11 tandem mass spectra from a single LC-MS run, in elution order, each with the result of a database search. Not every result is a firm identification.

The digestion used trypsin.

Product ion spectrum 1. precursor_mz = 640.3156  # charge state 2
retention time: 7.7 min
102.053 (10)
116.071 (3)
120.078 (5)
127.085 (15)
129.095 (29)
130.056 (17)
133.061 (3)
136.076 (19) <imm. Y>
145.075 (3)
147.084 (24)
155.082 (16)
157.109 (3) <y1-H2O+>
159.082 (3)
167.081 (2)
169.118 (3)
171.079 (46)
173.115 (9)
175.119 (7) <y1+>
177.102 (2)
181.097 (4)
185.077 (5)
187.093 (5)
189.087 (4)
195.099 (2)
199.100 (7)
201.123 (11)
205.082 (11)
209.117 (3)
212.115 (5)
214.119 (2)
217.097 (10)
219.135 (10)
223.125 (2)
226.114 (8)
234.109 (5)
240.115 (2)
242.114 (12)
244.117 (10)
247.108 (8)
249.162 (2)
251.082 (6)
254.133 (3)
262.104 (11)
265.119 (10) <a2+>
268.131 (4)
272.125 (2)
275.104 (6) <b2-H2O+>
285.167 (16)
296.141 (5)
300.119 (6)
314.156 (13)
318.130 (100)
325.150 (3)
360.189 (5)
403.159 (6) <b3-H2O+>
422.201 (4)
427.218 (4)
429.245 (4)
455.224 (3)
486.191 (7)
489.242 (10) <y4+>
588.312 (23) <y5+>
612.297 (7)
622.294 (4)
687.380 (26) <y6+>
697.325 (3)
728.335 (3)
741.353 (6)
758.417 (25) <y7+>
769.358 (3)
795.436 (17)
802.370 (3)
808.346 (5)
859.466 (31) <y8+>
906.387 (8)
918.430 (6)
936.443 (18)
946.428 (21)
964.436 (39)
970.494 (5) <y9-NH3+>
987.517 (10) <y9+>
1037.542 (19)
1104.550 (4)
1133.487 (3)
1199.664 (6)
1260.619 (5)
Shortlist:
1) EYQTAVVENAR - firm
Molecular formula: C54H86N16O20
Neutral mass: 1278.617 Da

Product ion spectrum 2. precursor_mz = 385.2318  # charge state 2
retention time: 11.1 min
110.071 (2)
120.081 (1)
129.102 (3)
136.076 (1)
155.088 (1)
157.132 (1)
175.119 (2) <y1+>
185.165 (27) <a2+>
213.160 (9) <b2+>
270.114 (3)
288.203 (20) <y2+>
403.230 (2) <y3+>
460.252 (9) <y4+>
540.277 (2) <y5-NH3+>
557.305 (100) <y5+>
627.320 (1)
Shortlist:
1) IVPGDLR - good
Molecular formula: C34H60N10O10
Neutral mass: 768.449 Da

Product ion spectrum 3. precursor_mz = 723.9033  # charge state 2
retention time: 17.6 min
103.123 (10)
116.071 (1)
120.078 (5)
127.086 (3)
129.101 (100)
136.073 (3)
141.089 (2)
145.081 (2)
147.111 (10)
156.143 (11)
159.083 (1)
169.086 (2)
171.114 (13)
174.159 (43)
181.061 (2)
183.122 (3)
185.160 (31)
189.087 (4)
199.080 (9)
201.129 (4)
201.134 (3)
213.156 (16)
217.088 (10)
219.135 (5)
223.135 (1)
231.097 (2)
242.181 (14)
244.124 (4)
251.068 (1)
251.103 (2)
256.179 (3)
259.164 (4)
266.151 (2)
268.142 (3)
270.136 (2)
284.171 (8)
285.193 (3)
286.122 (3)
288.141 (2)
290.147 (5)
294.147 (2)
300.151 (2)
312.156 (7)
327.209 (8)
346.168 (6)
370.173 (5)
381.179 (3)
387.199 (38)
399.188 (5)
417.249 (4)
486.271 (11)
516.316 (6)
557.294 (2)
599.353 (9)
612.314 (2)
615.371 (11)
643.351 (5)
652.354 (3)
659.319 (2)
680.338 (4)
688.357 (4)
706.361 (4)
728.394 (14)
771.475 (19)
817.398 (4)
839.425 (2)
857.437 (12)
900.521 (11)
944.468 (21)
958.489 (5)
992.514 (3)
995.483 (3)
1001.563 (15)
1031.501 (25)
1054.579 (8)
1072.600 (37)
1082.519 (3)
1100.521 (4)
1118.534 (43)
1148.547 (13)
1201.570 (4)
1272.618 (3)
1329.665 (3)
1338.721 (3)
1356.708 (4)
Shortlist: unidentified
Neutral mass: 1445.792 Da

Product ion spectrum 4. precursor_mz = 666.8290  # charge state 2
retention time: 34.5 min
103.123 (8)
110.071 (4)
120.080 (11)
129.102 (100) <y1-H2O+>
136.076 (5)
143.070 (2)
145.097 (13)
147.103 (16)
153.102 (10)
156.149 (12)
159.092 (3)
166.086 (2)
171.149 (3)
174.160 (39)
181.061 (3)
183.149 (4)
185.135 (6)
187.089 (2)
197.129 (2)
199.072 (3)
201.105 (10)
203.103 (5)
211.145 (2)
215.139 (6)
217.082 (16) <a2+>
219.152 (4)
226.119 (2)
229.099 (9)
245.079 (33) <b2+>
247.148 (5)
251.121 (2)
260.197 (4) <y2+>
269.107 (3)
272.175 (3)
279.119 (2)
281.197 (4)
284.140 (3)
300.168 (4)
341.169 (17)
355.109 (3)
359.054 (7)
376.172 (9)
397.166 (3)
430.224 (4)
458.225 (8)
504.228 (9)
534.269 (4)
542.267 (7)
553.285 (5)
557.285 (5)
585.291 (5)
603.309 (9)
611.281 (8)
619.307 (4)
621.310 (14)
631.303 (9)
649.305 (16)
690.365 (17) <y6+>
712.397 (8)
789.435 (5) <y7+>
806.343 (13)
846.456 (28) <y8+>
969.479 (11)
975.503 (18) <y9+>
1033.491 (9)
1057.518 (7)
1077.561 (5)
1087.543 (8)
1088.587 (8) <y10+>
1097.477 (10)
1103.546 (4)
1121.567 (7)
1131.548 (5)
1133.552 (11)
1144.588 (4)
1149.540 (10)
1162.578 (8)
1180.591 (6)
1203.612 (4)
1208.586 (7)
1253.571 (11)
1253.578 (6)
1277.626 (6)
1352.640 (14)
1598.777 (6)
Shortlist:
1) DELEGVSEDVIK - good
Molecular formula: C56H93N13O24
Neutral mass: 1331.643 Da

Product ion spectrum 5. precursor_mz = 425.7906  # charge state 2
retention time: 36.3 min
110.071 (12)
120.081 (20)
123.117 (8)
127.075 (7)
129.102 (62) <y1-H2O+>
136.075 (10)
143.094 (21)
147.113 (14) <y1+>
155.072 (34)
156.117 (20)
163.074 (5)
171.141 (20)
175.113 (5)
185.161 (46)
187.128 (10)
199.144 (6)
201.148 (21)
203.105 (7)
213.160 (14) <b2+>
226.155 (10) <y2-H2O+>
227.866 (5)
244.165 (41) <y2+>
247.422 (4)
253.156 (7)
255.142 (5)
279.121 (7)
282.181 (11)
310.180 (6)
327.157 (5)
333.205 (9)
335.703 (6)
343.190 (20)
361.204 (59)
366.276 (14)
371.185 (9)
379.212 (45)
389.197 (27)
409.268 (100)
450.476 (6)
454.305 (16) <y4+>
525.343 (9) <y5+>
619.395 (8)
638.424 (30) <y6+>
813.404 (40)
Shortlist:
1) LVLAPLPK - good
Molecular formula: C42H75N9O9
Neutral mass: 849.567 Da

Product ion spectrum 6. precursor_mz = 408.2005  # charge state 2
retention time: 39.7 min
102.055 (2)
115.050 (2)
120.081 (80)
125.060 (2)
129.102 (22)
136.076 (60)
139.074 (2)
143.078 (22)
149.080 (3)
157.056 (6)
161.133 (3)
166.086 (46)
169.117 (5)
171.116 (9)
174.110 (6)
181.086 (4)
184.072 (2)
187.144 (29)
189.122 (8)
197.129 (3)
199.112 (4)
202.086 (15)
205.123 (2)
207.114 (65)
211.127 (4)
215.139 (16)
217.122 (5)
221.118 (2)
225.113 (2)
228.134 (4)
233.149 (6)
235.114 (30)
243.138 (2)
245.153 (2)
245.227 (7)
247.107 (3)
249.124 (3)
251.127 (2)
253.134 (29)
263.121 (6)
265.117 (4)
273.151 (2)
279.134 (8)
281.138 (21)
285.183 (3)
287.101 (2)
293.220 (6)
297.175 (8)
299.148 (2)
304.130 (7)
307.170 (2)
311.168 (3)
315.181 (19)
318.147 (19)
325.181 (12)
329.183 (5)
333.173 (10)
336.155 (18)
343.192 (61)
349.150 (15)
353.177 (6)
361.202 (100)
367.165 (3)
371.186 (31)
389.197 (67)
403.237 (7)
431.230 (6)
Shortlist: no reliable match
Neutral mass: 814.386 Da

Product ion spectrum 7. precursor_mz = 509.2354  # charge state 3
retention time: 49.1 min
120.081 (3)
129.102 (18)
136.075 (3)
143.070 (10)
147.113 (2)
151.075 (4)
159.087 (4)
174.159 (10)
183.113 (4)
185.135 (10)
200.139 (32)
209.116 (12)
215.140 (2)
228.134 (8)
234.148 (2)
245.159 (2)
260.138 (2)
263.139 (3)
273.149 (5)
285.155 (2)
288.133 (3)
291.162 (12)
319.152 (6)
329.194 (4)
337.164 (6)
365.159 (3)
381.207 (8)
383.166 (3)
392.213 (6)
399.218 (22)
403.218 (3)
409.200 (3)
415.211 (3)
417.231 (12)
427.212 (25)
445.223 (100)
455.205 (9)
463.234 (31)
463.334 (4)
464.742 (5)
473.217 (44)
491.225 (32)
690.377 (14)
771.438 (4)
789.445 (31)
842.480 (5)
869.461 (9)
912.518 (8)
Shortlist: none found
Neutral mass: 1524.684 Da

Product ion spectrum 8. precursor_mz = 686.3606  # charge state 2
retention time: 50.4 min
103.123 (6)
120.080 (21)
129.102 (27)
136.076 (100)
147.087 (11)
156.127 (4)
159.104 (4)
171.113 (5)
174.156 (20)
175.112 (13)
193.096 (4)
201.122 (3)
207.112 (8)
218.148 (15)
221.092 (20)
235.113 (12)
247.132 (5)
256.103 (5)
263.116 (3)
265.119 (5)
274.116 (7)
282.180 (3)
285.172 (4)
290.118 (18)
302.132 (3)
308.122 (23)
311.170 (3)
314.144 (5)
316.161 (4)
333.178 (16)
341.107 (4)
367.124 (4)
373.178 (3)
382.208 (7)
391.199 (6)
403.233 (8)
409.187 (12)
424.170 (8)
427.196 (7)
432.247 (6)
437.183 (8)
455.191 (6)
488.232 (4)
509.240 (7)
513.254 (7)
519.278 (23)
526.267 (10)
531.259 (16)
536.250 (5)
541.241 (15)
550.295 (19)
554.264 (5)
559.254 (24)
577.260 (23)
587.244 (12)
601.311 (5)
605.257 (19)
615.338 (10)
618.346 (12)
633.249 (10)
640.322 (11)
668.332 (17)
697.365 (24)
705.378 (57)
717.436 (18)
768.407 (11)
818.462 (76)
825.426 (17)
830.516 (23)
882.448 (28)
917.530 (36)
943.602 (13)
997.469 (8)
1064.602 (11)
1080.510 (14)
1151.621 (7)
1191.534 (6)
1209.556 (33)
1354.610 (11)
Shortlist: no confident match
Neutral mass: 1370.707 Da

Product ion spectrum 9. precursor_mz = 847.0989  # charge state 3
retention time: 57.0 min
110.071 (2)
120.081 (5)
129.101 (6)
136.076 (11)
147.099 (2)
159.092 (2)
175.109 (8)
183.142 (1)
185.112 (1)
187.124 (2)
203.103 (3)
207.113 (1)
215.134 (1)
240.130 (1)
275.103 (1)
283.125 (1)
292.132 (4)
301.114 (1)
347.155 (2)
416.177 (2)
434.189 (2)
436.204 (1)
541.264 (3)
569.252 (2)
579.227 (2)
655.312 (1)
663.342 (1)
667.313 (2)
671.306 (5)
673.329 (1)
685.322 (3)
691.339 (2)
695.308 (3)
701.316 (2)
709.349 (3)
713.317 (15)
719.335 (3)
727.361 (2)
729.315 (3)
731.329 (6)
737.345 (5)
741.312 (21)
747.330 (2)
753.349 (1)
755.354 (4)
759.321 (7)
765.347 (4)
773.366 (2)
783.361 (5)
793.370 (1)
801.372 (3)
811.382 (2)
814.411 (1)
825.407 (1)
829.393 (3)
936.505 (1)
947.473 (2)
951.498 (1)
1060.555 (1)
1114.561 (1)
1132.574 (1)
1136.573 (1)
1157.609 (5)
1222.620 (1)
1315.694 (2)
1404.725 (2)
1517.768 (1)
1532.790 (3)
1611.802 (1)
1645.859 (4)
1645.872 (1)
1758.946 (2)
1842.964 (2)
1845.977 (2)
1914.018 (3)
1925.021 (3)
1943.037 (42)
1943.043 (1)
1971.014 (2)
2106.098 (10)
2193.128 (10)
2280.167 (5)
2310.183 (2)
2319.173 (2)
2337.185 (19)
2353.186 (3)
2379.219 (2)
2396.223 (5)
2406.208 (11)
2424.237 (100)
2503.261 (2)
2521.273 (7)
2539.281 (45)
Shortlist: not identified
Neutral mass: 2538.275 Da

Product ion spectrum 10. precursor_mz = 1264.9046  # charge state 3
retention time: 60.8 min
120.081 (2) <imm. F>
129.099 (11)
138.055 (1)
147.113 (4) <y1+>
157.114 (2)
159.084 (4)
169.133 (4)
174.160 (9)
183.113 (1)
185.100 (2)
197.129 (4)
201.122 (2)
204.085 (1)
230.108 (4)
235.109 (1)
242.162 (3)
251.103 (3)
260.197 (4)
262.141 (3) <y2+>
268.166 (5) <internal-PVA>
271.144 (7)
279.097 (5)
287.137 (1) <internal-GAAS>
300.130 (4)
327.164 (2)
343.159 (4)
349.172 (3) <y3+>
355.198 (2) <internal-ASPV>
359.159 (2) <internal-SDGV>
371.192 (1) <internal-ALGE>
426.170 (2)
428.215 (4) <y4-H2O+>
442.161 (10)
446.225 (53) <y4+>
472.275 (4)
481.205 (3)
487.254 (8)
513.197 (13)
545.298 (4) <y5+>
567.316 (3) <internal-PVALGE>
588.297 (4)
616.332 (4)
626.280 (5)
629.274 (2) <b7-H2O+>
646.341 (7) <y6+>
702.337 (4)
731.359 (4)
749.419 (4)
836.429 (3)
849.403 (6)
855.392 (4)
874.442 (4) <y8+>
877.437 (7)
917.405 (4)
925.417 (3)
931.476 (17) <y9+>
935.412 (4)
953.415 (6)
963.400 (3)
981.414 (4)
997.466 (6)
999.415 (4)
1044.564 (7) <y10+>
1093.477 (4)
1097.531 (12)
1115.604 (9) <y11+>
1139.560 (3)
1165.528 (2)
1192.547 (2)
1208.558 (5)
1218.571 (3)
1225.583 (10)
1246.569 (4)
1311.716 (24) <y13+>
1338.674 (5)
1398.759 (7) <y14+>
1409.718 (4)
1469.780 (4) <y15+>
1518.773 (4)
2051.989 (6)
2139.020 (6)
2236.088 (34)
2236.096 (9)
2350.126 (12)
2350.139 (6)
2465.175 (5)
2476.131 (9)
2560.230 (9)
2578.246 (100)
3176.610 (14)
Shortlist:
1) GSGTWSACFGNSISYCDSDGVTGAASPVALGEVTVPSDK - good
Molecular formula: C161H246N42O60S2
Neutral mass: 3791.692 Da

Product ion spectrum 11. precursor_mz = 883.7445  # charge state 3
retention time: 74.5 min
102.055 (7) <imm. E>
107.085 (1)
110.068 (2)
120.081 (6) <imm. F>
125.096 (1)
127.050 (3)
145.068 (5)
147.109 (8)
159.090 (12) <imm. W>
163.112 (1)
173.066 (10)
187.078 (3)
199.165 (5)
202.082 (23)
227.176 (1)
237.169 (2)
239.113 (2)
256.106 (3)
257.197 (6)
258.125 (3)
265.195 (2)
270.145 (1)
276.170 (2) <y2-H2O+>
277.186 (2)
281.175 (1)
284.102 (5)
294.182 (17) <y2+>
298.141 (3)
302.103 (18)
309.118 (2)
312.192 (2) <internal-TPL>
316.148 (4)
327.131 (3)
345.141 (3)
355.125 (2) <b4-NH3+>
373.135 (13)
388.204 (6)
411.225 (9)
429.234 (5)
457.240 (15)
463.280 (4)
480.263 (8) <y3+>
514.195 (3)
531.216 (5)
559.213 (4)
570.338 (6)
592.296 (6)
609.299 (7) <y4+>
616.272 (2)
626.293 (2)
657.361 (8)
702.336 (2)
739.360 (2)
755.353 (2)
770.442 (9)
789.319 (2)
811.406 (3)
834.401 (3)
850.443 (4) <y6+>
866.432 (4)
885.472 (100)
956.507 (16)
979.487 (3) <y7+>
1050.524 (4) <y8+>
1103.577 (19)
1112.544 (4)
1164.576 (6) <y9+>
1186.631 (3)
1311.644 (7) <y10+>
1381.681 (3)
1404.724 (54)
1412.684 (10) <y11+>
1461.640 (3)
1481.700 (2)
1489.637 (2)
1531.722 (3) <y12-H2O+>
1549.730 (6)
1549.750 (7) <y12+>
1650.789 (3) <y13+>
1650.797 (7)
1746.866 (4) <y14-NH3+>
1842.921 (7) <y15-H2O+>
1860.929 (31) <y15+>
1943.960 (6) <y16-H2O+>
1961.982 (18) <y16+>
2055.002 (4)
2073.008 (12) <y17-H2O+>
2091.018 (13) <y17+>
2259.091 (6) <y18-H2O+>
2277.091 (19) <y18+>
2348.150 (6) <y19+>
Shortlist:
1) NGEAWETPLTHTFNAEQIEWFK with an M+1 precursor - good
Molecular formula: C122H170N30O37
Neutral mass: 2648.212 Da (M+1 peak)